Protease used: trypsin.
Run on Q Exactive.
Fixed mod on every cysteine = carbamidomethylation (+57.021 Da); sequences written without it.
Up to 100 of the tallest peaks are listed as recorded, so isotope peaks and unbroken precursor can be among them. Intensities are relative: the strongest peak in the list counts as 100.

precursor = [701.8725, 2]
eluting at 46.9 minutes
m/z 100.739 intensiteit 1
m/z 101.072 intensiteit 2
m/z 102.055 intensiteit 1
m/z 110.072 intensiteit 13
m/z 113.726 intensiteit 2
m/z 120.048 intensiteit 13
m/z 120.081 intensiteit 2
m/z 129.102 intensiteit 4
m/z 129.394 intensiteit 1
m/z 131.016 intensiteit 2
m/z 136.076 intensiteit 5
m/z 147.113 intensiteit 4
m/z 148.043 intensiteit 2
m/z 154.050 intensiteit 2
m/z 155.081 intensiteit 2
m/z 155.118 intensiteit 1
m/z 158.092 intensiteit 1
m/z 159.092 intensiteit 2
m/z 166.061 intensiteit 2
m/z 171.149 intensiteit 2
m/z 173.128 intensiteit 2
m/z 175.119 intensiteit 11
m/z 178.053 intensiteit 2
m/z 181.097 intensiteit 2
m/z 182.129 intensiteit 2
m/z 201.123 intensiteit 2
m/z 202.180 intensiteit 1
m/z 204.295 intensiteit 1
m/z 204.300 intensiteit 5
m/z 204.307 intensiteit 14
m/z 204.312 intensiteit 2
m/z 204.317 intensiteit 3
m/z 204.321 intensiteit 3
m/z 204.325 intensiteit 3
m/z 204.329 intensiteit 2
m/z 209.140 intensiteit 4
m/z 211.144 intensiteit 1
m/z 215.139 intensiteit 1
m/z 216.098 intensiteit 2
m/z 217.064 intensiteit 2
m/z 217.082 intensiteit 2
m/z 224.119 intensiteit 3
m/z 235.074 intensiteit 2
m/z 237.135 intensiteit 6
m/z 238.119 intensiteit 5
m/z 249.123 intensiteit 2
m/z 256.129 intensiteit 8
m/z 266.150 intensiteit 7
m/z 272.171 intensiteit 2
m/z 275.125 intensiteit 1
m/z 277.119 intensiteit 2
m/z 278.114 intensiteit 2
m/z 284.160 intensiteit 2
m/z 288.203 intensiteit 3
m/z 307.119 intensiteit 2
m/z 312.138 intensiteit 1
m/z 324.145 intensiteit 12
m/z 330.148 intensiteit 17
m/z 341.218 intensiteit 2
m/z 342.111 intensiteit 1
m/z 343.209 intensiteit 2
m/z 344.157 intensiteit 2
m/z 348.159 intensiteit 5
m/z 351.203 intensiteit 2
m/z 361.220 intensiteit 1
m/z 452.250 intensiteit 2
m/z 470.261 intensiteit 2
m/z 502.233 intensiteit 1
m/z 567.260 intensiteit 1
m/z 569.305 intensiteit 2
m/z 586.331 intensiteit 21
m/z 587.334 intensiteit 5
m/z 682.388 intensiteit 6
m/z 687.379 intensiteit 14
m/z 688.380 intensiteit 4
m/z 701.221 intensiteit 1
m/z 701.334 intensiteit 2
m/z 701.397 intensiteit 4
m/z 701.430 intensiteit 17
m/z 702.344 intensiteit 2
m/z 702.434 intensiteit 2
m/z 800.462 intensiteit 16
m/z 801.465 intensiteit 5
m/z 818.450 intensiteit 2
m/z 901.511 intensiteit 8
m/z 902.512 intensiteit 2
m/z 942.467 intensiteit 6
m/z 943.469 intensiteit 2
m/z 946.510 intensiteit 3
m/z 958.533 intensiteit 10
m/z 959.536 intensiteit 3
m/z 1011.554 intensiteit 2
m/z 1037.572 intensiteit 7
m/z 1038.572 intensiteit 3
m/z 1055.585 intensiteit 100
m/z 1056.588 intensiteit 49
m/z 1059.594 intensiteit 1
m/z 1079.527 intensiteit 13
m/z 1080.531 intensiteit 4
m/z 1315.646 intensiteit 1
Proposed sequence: LSM[Oxidation]PGTITPQSVR
Reliability: 99%
Modifications: oxidation on M3
Elemental formula: C59H103N17O20S
Precursor error: +1.3 ppm
Matched intensity: 59%
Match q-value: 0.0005
Neutral mass: 1401.730 Da
Termini: one end was not made by the enzyme
Residues whose order the peaks leave open: L1-S2, P9-Q10, S11-V12
Interpreted peaks:
immonium Q	101.072
internal PG	155.081
y1-NH3	158.092
a2	173.128
y1	175.119
b2	201.123
internal TI	215.139
internal QS	216.098
internal SM[Oxidation]-H2O	217.064
internal SM[Oxidation]	235.074
internal PGT-H2O	238.119
internal PGT	256.129
b3-CH4SO	284.160
b3-H2O	330.148
y3-H2O	343.209
b3	348.159
y3	361.220
internal PGTIT	470.261
b5	502.233
y5-NH3	569.305
y5	586.331
y5+i	587.334
y6	687.379
y6+i	688.380
y7	800.462
y7+i	801.465
y8	901.511
y8+i	902.512
y9	958.533
y9+i	959.536
y10-H2O	1037.572
y10-H2O+i	1038.572
y10	1055.585
y10+i	1056.588